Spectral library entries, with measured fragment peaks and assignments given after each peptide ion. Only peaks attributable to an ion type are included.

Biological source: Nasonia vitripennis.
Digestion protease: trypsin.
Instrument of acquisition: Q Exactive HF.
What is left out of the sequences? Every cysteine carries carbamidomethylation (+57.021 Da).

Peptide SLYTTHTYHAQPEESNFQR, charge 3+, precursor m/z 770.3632
173.128;42% a2,
175.118;7% y1,
201.123;22% b2,
503.730;22% y8²⁺,
588.276;7% b10²⁺,
643.290;5% b11-H2O²⁺,
651.316;7% y5,
652.307;15% b11²⁺,
764.351;5% p-H2O³⁺,
780.356;14% y6,
804.373;16% b7,
872.388;6% y14²⁺,
909.401;7% y7,
922.908;15% y15²⁺,
973.444;5% y16²⁺,
1006.456;100% y8,
1054.976;30% y17²⁺,
1104.511;6% b9,
1134.514;13% y9,
1175.539;7% b10,
1205.546;7% y10,
1342.592;5% y11
Posterior probability: 0.90

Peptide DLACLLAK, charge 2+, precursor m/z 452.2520
84.081;28% imm(K-NH3),
86.097;87% imm(L/I),
88.040;4% a1,
129.102;37% y1-H2O,
130.086;24% y1-NH3,
133.043;2% imm(C(cam)),
147.113;36% y1,
201.123;100% a2,
218.150;9% y2,
229.118;20% b2,
232.075;3% int AC,
331.232;8% y3,
345.159;16% int LAC,
444.315;7% y4,
458.243;7% int LACL,
604.345;9% y5,
675.384;26% y6
Posterior probability: 0.99

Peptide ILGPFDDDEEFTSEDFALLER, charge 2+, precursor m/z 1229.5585
175.119;29% y1,
199.180;15% a2,
217.133;14% int PF-CO,
227.174;7% b2,
245.128;8% int PF,
284.195;6% b3,
302.150;13% int GPF,
304.161;27% y2,
360.153;22% int PFD,
415.235;7% int LGPF,
417.175;31% int GPFD,
417.244;44% y3,
475.183;18% int PFDD,
500.326;7% a5,
528.315;4% b5,
530.332;30% y4,
590.207;16% int PFDDD,
601.367;28% y5,
748.433;49% y6,
863.461;33% y7,
873.398;6% b8,
992.504;26% y8,
1002.440;5% b9,
1079.534;77% y9,
1087.973;26% y18²⁺,
1107.475;9% y19-H2O²⁺,
1113.484;4% b10-H2O,
1116.487;29% y19²⁺,
1131.489;5% b10,
1162.568;6% y10-H2O,
1180.582;100% y10,
1309.644;7% y11-H2O,
1327.651;92% y11,
1438.697;9% y12-H2O,
1439.673;7% y12-NH3,
1456.695;55% y12,
1567.733;9% y13-H2O,
1585.738;35% y13,
1700.760;32% y14,
1815.799;38% y15,
1912.808;5% y16-H2O,
1930.826;37% y16,
2077.888;12% y17,
2174.924;4% y18,
2231.982;13% y19
Posterior probability: 0.90